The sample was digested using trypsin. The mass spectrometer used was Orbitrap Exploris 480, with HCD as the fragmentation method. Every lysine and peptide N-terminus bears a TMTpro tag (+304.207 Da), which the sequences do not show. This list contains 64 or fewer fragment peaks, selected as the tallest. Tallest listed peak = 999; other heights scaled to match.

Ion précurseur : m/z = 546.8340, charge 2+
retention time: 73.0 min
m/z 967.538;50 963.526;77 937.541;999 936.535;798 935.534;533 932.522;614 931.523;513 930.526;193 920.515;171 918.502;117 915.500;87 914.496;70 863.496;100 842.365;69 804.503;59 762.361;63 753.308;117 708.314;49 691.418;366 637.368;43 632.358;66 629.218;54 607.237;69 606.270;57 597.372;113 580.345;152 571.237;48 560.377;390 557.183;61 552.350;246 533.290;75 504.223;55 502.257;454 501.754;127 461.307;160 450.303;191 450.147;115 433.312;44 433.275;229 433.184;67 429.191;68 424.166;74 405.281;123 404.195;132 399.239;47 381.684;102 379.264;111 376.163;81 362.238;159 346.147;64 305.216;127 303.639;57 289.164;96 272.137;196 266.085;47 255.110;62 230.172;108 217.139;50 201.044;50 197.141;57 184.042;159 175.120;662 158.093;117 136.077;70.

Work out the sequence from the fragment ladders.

Precursor record: m/z 546.8340 | charge 2+ | neutral mass 1091.653 Da.

y ions in order from the C-terminus, measured from water plus a proton (19.018):
y1 175.120: +156.102 = R
y2 289.164: +114.044 = N
y4 533.290: +244.126 = a gap that could be F + P, or L/I + M
y5 632.358: +99.068 = V
Subtract the last y ion from the whole peptide (MH+): 460.30 = a gap that could be R, or G + V, after taking off the terminal +304.21

The b-ion series, read from the N-terminus, with a start of 1.007 (one proton):
b1 362.238: +361.231 = G with the terminal +304.21
b2 461.307: +99.069 = V
b3 560.377: +99.070 = V
b4 691.418: +131.041 = M
b5 804.503: +113.085 = L/I
Delta (MH+ - H2O - last b): 270.15 = a gap that could be N + R

Matched to GVVMLNR, 1091.645 Da calc. The steps do not tell L from I, so the letters chosen there are not shown by the ladders.

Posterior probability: 0.99
Matched peaks: 158.093 = y1-NH3; 175.120 = y1; 272.137 = y2-NH3; 289.164 = y2; 305.216 = intact tag; 362.238 = b1; 433.312 = a2; 461.307 = b2; 533.290 = y4; 560.377 = b3; 632.358 = y5; 691.418 = b4; 804.503 = b5